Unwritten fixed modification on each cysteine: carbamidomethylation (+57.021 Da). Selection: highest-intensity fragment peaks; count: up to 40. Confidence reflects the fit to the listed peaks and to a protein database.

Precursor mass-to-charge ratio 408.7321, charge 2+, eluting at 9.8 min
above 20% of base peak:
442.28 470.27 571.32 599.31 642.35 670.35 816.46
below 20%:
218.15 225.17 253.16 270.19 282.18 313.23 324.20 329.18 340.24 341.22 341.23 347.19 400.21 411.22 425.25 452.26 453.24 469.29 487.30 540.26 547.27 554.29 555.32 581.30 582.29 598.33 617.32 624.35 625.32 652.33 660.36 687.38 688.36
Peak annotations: 218.15: y2 +AK | 347.19: y3 +E | 547.27: y5 +AE | 660.36: y6 +L | 270.19: b2 +RL | 341.23: b3 +A | 470.27: b4 +E | 599.31: b5 +E | 670.35: b6 +A | 329.18: y3-H2O | 253.16: b2-NH3 | 324.20: b3-NH3 | 452.26: b4-H2O | 453.24: b4-NH3 | 581.30: b5-H2O | 582.29: b5-NH3 | 313.23: a3 | 442.28: a4 | 571.32: a5 | 642.35: a6 | 816.46: parent
Candidate peptides:
  RLAEEAK (prob. 0.99)
Modifications: none
Formula: C34H61N11O12
Precursor mass error: -0.6 ppm
Matched intensity: 82%
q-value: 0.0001
From protein: ATP synthase subunit b (atpF, Q9AB66)
Position in protein: 93-99
Organism: Caulobacter vibrioides
Measured neutral mass: 815.450 Da
Order not fixed by the main ion series: none

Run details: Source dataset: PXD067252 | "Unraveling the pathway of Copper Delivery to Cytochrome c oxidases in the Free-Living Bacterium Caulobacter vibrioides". The material is from Caulobacter vibrioides NA1000. The sample: strain: NA1000; material: whole cells. The digest was prepared with trypsin. The data come from timsTOF Pro.